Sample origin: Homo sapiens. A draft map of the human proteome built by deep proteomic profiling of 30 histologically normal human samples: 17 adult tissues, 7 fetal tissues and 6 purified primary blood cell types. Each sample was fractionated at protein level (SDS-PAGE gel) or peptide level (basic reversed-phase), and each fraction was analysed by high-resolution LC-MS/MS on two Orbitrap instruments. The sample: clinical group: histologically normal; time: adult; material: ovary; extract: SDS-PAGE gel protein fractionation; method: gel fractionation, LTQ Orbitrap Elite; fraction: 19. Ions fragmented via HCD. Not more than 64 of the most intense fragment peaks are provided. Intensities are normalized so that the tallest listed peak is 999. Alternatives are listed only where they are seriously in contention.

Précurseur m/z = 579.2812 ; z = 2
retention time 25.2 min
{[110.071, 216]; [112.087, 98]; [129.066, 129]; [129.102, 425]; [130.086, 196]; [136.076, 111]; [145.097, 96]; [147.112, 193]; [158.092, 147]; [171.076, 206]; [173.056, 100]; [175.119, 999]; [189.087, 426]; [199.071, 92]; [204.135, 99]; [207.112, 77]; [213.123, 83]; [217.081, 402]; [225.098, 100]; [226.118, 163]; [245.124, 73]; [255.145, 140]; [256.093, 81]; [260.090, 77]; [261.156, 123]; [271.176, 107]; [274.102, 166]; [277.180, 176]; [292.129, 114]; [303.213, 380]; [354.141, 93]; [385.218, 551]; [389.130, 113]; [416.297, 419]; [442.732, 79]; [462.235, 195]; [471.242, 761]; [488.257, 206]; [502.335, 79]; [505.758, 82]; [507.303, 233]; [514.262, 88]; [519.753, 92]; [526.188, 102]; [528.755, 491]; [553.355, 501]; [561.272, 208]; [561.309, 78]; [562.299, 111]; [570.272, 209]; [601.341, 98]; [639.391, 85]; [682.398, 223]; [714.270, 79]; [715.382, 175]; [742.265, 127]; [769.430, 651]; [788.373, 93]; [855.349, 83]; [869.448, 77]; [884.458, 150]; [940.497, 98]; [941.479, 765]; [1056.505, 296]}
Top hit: TDGN(+0.98)SEHLKR
Confidence: 99%
Not ruled out: -
Mods: deamidation on N4
Chemical formula: C46H76N16O19
Monoisotopic mass: 1156.5473 Da
Mass error: +0.5 ppm
Order taken from the database: none
Assigned peaks: 110.071: Imm-H, 112.087: Imm-R-NH3, 158.092: y_1-NH3, 173.056: int. DG, 175.119: y_1, 189.087: a_2, 199.071: b_2-H2O, 217.081: b_2, 256.093: b_3-H2O, 274.102: b_3, 303.213: y_2, 354.141: int. SEH, 385.218: y_6 2+, 389.130: b_4, 416.297: y_3, 442.732: y_7 2+, 462.235: y_8-H2O 2+, 471.242: y_8 2+, 519.753: y_9-H2O 2+, 528.755: y_9 2+, 553.355: y_4, 570.272: prec-H2O 2+, 682.398: y_5, 714.270: a_7, 742.265: b_7, 769.430: y_6, 855.349: b_8, 884.458: y_7, 941.479: y_8, 1056.505: y_9